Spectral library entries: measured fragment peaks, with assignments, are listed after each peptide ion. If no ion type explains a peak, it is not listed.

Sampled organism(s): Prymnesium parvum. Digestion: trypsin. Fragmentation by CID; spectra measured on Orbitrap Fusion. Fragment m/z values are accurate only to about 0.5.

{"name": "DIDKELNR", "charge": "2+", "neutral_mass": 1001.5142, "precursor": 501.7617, "mz": [175.17, 201.16, 229.13, 272.16, 289.18, 330.23, 344.20, 387.75, 402.31, 444.24, 472.26, 493.25, 513.29, 531.33, 583.25, 601.29, 641.37, 659.41, 714.33, 756.40, 757.36, 774.50, 828.41], "y": [8, 70, 19, 10, 13, 34, 16, 84, 54, 85, 6, 76, 4, 100, 7, 14, 3, 49, 9, 4, 8, 93, 5], "annotation": ["y1", "a2", "b2", "y2-NH3", "y2", "y5 2+", "b3", "y6 2+", "y3", "y7 2+", "b4", "precursor-H2O 2+", "y4-H2O", "y4", "b5-H2O", "b5", "y5-H2O", "y5", "b6", "y6-H2O", "y6-NH3", "y6", "b7"]}
Chance of being right: 99%

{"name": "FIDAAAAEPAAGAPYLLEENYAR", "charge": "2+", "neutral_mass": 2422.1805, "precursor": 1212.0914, "mz": [447.12, 589.24, 652.21, 781.36, 789.39, 790.48, 1085.56, 1138.81, 1156.37, 1267.65, 1268.70, 1338.62, 1395.74, 1634.89, 1635.78, 1763.73], "y": [8, 12, 6, 7, 22, 7, 8, 11, 29, 61, 14, 14, 14, 100, 42, 23], "annotation": ["b4", "b6", "y5", "y6", "b8", "b8 M+1", "b12", "y22 2+", "b13", "y10", "y10 M+1", "y11", "y12", "y15", "y15 M+1", "y16"]}
Chance of being right: 99%

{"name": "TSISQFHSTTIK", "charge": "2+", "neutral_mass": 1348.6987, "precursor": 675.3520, "mz": [260.16, 284.20, 361.22, 371.20, 417.24, 462.20, 499.33, 524.82, 549.30, 581.25, 624.83, 664.34, 666.34, 686.46, 773.44, 801.43, 833.49, 888.44, 961.53, 989.44, 1030.56, 1048.61, 1072.51, 1090.62, 1161.67, 1185.54, 1203.62], "y": [8, 18, 15, 7, 38, 23, 9, 56, 57, 57, 9, 13, 100, 55, 9, 40, 83, 17, 39, 11, 6, 85, 5, 16, 17, 21, 26], "annotation": ["y2", "b3-H2O", "y3", "b4-H2O", "y7 2+", "y4", "b5-H2O", "y9 2+", "y5", "y10 2+", "y11 2+", "b6", "precursor-H2O 2+", "y6", "a7", "b7", "y7", "b8", "y8", "b9", "y9-H2O", "y9", "b10-H2O", "b10", "y10", "b11-H2O", "b11"]}
Chance of being right: 99%